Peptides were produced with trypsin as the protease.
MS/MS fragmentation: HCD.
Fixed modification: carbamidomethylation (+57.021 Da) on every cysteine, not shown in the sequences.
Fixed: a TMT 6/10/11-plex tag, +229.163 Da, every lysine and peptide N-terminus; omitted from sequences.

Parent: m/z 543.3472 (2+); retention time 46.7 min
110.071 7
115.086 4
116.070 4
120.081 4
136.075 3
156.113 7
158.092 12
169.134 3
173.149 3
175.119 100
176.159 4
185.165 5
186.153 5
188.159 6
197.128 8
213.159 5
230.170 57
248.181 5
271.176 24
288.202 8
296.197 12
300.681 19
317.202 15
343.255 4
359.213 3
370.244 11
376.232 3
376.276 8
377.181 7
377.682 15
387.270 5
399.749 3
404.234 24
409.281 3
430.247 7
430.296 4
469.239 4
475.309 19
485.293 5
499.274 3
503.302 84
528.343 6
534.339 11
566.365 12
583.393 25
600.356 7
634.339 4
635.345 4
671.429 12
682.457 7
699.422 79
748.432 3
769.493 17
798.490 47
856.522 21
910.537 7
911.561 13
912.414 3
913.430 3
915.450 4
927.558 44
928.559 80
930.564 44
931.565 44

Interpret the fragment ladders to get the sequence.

The neutral mass is 1084.680 Da for the 2+ precursor at m/z 543.3472.

Reading from the C-terminal end, the y series starts at water plus a proton (19.018):
y1 175.119: +156.101 = R
y2 288.202: +113.083 = L/I
y3 387.270: +99.068 = V
y5 583.393: +196.123 = a gap consistent with P + V
y6 682.457: +99.064 = V
y7 769.493: +87.036 = S
Beyond the last y ion, up to the whole peptide (MH+): 316.19 = S with the terminal +229.16

Stepping through the b ions from the N-terminus, beginning from a proton (1.007):
b1 317.202: +316.195 = S with the terminal +229.16
b2 404.234: +87.032 = S
b3 503.302: +99.068 = V
b4 600.356: +97.054 = P
b5 699.422: +99.066 = V
b6 798.490: +99.068 = V
The gap from the last b ion to the whole peptide (MH+, less water) is 269.19, which corresponds to a gap consistent with L/I + R

SSVPVVLR matches; calculated mass 1084.681 Da. Caveat: nothing in these steps tells L from I.

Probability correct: 99%
Labelled peaks: 175.119: y1; 503.302: b3; 699.422: b5; 230.170: tag ion; 798.490: b6; 583.393: y5; 271.176: y2-NH3; 404.234: b2; 475.309: a3; 769.493: y7; 317.202: b1; 671.429: a5; 158.092: y1-NH3; 296.197: internal VPV; 566.365: y5-NH3; 534.339: precursor-H2O 2+; 370.244: y3-NH3; 288.202: y2; 197.128: internal VP; 682.457: y6; 600.356: b4; 213.159: internal VL; 185.165: internal VL-CO; 485.293: b3-H2O; 387.270: y3; 409.281: internal PVVL; 169.134: internal VP-CO